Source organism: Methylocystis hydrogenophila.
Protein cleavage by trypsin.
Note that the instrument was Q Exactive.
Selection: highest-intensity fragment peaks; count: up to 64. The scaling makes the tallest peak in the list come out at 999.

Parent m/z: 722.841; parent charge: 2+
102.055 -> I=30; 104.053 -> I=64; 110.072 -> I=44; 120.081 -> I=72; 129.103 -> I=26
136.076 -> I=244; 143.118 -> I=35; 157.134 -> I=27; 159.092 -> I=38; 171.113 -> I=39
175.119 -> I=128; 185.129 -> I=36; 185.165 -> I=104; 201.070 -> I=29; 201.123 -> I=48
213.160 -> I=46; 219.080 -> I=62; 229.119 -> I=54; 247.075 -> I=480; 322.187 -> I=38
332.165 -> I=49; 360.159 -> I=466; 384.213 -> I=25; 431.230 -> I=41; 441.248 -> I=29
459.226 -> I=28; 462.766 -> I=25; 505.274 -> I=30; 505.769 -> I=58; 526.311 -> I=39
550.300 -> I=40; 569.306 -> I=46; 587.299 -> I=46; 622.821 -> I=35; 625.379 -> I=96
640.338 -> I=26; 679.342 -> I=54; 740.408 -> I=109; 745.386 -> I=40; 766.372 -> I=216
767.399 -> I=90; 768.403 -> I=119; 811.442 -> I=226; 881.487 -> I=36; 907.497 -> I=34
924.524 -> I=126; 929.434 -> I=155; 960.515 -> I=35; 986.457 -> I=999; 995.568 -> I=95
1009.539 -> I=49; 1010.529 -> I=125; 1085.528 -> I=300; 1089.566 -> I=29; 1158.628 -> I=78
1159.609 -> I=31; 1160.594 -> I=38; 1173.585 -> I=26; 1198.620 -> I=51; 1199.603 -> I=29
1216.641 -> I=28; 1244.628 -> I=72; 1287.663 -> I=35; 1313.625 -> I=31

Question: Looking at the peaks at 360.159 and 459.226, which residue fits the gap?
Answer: The gap is 99.067, which matches valine (V), residue mass 99.068.

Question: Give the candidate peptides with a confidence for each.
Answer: MDLVGYSEEVFR
ID confidence: high

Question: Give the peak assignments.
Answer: 175.119 (y1), 322.187 (y2), 550.300 (y4), 679.342 (y5), 766.372 (y6), 929.434 (y7), 986.457 (y8), 1085.528 (y9), 1198.620 (y10), 247.075 (b2), 360.159 (b3), 459.226 (b4), 219.080 (a2), 332.165 (a3), 431.230 (a4), 185.165 (int. LV-CO), 201.123 (int. DL-CO), 213.160 (int. LV), 229.119 (int. DL), 102.055 (imm(E)), 104.053 (imm(M)), 120.081 (imm(F)), 136.076 (imm(Y))
Likely also present: RPLSNAQIEYAIADVTHLR (3+, m/z 723.06): 526.311 (y4), 625.379 (y5), 740.408 (y6), 811.442 (y7), 924.524 (y8), 995.568 (y9), 1009.539 (b9), 1158.628 (y10), 1287.663 (y11)